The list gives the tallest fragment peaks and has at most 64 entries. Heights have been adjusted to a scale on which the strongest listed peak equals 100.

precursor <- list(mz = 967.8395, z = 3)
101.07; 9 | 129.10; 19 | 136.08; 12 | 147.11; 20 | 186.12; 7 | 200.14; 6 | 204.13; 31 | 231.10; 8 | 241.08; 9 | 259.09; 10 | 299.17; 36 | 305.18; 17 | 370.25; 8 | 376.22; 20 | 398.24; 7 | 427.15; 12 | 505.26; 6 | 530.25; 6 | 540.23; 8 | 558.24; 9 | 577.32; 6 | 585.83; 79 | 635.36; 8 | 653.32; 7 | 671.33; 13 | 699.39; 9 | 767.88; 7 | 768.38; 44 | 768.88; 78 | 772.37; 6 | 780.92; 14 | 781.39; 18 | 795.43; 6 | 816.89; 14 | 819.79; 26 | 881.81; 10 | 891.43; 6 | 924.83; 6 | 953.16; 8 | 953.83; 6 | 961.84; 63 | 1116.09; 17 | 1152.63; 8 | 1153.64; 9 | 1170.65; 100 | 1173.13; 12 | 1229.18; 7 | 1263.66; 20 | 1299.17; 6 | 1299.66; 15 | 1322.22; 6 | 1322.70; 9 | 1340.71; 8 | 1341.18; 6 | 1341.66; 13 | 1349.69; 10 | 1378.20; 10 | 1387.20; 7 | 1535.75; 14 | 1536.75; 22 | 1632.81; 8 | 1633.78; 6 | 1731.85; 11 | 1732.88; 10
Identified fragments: y(1) +K = 147.11; y(2) +G = 204.13; y(3) +T = 305.18; y(4) +A = 376.22; y(5) +E = 505.26; y(11) = 1170.65; y(11)++ = 585.83; y(12)++ +V = 635.36; y(14)++ +GA = 699.39; y(15)++ +Y = 780.92; y(21)++ = 1116.09; y(23)++ +LL = 1229.18; y(25)++ +AD = 1322.22; y(25)+++ = 881.81; y(26)+++ +E = 924.83; b(2) +EE = 259.09; b(5) +ADL = 558.24; b(6) +L = 671.33; b(12) = 1341.66; b(14)++ +YG = 781.39; b(15) +A = 1632.81; b(15)++ = 816.89; b(16) +V = 1731.85; b(23)++ = 1263.66; b(24)++ +A = 1299.17; b(25)++ +T = 1349.69; b(26)++ +G = 1378.20; y(1)-H2O = 129.10; y(2)-H2O = 186.12; y(11)-H2O = 1152.63; y(11)-NH3++ = 577.32; b(2)-H2O = 241.08; b(4)-H2O = 427.15; b(5)-H2O = 540.23; b(6)-H2O = 653.32; b(14)-H2O++ = 772.37; b(25)-NH3++ = 1341.18; a(2) = 231.10; a(5) = 530.25; p-H2O+++ = 961.84; Imm-Q = 101.07; Imm-Y = 136.08
Sequence: EEADLLGVRQTEYGAVPGERLLEATGK
Certainty: 99%
Molecular formula: C125H205N35O44
Calculated mass: 2900.4880 Da
Error: +3.0 ppm
Explained intensity: 66%
Protein's organism: Homo sapiens

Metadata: Material from Homo sapiens was analysed. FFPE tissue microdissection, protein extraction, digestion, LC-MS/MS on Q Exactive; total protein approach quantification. Conditions of this sample: material: colorectal tissue, microdissected cells (FFPE); clinical group: adenoma. The protein sample was treated with trypsin for digestion. Which fragmentation method? HCD.